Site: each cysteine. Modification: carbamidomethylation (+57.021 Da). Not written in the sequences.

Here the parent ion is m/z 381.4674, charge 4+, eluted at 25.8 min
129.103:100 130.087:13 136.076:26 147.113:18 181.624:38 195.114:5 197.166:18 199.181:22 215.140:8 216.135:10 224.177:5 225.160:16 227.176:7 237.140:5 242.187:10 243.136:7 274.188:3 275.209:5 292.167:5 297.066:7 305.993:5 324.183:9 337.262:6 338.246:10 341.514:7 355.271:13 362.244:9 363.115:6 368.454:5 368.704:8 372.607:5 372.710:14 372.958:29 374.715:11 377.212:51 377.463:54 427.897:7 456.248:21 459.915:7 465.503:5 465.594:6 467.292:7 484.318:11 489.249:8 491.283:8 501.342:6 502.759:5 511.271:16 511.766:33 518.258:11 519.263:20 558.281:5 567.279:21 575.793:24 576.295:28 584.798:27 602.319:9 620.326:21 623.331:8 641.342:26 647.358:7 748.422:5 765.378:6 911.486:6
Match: KLLEQYKEESKK, 0.99
Mods: none
Molecular formula: C68H115N17O22
Calculated monoisotopic mass: 1521.8403 Da
Precursor error: +0.2 ppm
Backbone bonds with an ion: 11 of 11
Taxon: Homo sapiens
Residues the ladder does not order: none
Fragment matches: y1-H2O (129.103), prec-NH3(4+)+i (377.463), prec-NH3(4+) (377.212), y3(2+) (181.624), y8-NH3(2+) (511.766), y9-H2O(2+)+i (576.295), y9(2+) (584.798), y10(2+) (641.342), Y immonium (136.076), y9-H2O(2+) (575.793), internal-LL-CO (199.181), y7(2+) (456.248), y5 (620.326), y1 (147.113), y8-H2O(2+) (511.271), b2-NH3 (225.160), b3 (355.271), y1-NH3 (130.087), b4 (484.318), y6(2+) (374.715), b3-NH3 (338.246), b2 (242.187), internal-SK (216.135), y5-H2O (602.319), y3 (362.244), internal-LE-CO (215.140), y4 (491.283), internal-LL (227.176), b4-NH3 (467.292), internal-LE (243.136), y10(3+) (427.897), y7 (911.486), y11(3+) (465.594), b3-H2O (337.262), y4-H2O(2+) (237.140), internal-YK (292.167), y2 (275.209), b2-H2O (224.177), y6 (748.422)

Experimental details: The sample was sourced from Homo sapiens. Peptide fragmentation: HCD.